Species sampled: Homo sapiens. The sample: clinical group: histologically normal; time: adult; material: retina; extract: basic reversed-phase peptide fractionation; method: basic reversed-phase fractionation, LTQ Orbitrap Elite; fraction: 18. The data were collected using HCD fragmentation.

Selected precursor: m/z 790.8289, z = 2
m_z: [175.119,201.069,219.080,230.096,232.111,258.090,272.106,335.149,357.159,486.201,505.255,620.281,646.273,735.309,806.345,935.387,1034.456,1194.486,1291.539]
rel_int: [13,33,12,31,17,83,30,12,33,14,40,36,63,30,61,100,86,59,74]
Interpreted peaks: 175.119 -> y1, 201.069 -> b2-H2O, 219.080 -> b2, 230.096 -> int(PC[Carbamidomethyl]-CO), 258.090 -> int(PC[Carbamidomethyl]), 272.106 -> b3-H2O, 335.149 -> y2, 357.159 -> int(PC[Carbamidomethyl]V), 486.201 -> int(PC[Carbamidomethyl]VE), 505.255 -> y4, 620.281 -> y5, 646.273 -> b6, 735.309 -> y6, 806.345 -> y7, 935.387 -> y8, 1034.456 -> y9, 1194.486 -> y10, 1291.539 -> y11
Potential peptides:
1. MSAPC[Carbamidomethyl]VEADDAVC[Carbamidomethyl]R, 0.99
Elemental formula: C61H101N19O24S3 | Precursor mass error: +0.2 ppm | Intensity explained: 98% | Bond coverage: 11 of 13 | Precursor neutral mass: 1579.643 Da